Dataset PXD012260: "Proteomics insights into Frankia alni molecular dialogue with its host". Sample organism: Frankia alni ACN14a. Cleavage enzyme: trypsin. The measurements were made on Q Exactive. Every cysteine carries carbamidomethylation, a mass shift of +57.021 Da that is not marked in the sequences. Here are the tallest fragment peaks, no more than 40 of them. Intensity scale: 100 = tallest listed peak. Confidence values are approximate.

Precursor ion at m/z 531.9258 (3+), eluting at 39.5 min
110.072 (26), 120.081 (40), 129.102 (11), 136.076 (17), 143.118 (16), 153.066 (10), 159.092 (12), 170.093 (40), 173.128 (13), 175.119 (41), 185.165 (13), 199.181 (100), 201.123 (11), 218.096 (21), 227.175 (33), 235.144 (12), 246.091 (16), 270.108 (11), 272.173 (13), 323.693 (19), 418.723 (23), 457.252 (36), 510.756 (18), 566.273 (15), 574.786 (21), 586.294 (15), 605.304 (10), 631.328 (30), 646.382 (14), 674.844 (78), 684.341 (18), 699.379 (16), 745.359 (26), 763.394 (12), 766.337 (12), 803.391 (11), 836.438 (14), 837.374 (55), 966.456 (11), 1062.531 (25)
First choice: NMSLQCVDFARPR 99%
Chemical formula: C66H108N22O20S2; Monoisotopic mass: 1592.7552 Da; Bonds covered: 7 of 12; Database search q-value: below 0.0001; Protein's organism: Frankia alni; Observed mass: 1592.756 Da; Order not shown by the fragments: N1-M2, C6-D8, F9-R11
Fragment matches: 120.08 immonium F; 175.12 y1; 218.10 a2; 246.09 b2; 272.17 y2; 323.69 y5^2+; 510.76 y8^2+; 566.27 y9-NH3^2+; 574.79 y9^2+; 631.33 y10^2+; 646.38 y5; 674.84 y11^2+
Likely also present: IIASFPEHLEPGQR (3+), giving 227.18 b2; 457.25 y4; 586.29 y5; 699.38 y6; 836.44 y7; 1062.53 y9